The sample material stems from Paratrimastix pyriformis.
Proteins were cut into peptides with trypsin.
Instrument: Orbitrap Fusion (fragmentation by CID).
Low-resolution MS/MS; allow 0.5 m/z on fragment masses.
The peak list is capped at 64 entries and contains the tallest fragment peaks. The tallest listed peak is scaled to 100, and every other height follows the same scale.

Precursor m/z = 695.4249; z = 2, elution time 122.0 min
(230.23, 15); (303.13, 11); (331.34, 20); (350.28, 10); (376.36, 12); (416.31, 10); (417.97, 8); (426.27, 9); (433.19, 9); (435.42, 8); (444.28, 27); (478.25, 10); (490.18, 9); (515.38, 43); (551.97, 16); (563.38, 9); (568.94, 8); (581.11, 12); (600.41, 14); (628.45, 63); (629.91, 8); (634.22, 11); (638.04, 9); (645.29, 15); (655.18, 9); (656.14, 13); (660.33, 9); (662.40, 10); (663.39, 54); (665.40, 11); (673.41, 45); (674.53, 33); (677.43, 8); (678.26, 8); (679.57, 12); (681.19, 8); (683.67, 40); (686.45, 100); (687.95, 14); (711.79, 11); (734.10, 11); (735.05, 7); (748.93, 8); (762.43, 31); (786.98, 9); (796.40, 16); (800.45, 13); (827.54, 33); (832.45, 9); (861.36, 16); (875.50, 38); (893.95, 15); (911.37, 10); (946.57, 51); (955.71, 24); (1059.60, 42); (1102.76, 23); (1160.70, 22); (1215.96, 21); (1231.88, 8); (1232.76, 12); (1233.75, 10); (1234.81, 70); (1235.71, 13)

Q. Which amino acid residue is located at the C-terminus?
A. Residue: arginine (R).

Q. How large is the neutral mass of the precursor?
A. With 1.00728 as the proton mass, (m/z − 1.00728) × 2 = 1388.835 Da.

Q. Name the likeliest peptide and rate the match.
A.
1. (tmt)-TLALAQQFLR, probability 99%

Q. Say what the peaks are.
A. prec-H2O^2 at 686.45, b4 at 628.45, y8 at 946.57, b3 at 515.38, y9 at 1059.60, y7 at 875.50, b6 at 827.54, y6 at 762.43, b2 at 444.28, b7 at 955.71, b8 at 1102.76, b1 at 331.34, a4 at 600.41, a2 at 416.31, y4 at 563.38, b2-H2O at 426.27, y3 at 435.42